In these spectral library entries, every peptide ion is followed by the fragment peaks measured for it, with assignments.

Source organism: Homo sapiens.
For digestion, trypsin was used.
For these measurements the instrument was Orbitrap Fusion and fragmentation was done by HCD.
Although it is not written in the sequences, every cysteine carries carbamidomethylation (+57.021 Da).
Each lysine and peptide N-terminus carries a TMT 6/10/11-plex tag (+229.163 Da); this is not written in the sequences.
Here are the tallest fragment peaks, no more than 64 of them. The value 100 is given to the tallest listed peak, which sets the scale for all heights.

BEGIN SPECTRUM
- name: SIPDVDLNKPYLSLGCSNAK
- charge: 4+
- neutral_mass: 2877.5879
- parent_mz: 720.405
#m/z	intensidad (%)	asignación
120.080	26
133.043	15	imm. C(cam)
136.075	20	imm. Y
173.128	5	int(LS-CO)
175.118	7
175.156	6
201.123	8	int(LS)
226.258	8
230.170	100	intact tag
233.127	15	int(PY-CO)
238.083	6
248.180	19
261.122	9	int(PY)
313.242	5
317.201	16	b1
330.270	6
343.254	7
367.125	15
376.275	87	y1
402.290	9	a2
430.286	40	b2
443.228	7
447.312	37	y2
472.306	8	int(NK)
473.329	14
480.206	11
489.358	9
504.332	8
505.326	5
507.279	6
544.323	5	y3-NH3
561.355	23	y3
580.329	9
605.385	10
607.346	6
608.323	31
642.354	26
648.389	21	y4
685.426	6
686.406	5
693.412	8
700.411	6
702.399	8
706.930	22
741.434	8	b5
800.464	5
808.427	10	y5
836.987	7
848.420	5	y6-NH3
850.449	5
850.986	12	b11²⁺
851.476	13
856.459	29	b6
865.439	21	y6
907.518	9	b12²⁺
937.534	6
942.038	6	b13-H2O²⁺
942.538	12	b13-NH3²⁺
951.044	9	b13²⁺
1011.568	7
1024.464	6
1065.555	5	y8
1083.582	6	b8
1100.616	8
END SPECTRUM
How sure: almost certain